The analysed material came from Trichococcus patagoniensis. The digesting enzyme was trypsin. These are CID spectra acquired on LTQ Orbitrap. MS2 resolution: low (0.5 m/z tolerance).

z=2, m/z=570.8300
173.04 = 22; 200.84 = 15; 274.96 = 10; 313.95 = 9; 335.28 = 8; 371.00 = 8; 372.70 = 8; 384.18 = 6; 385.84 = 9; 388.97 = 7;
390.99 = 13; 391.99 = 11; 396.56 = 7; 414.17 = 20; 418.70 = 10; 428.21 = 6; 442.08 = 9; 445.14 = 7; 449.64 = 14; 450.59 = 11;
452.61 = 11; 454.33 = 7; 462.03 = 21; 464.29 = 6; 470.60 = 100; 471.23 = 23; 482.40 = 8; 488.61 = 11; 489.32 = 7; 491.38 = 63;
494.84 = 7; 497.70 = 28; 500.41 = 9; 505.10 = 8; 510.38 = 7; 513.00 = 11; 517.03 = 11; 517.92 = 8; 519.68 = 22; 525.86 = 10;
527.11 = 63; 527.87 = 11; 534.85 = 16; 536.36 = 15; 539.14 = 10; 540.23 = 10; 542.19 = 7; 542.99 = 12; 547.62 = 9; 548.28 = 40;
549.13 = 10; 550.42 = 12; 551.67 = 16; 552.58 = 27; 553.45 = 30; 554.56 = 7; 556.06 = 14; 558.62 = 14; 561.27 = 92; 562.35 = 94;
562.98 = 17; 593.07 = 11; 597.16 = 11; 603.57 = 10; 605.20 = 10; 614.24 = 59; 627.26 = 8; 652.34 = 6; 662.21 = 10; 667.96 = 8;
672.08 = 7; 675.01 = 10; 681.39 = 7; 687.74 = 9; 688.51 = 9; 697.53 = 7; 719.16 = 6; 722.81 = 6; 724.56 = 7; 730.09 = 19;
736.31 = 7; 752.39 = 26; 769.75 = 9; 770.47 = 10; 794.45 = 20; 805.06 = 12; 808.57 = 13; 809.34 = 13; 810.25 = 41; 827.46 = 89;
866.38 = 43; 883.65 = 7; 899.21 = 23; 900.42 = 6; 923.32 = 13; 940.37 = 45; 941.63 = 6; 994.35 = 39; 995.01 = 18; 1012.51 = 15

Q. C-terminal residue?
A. Lysine, i.e. K.

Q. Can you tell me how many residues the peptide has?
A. 10 amino acid residues.

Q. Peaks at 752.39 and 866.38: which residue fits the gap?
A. For a gap of 113.99, the match is asparagine (N), with residue mass 114.04.

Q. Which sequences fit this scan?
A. SLIGRPQNQK
Confidence: almost certain

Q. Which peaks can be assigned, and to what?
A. 274.96 is y2; 388.97 is y3; 517.03 is y4; 614.24 is y5; 770.47 is y6; 385.84 is y6^2; 827.46 is y7; 414.17 is y7^2; 940.37 is y8; 470.60 is y8^2; 200.84 is b2; 313.95 is b3; 752.39 is b7; 866.38 is b8; 994.35 is b9; 173.04 is a2; 527.11 is b5 or y9^2

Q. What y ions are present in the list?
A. y2, y3, y4, y5, y6, y7 and y8.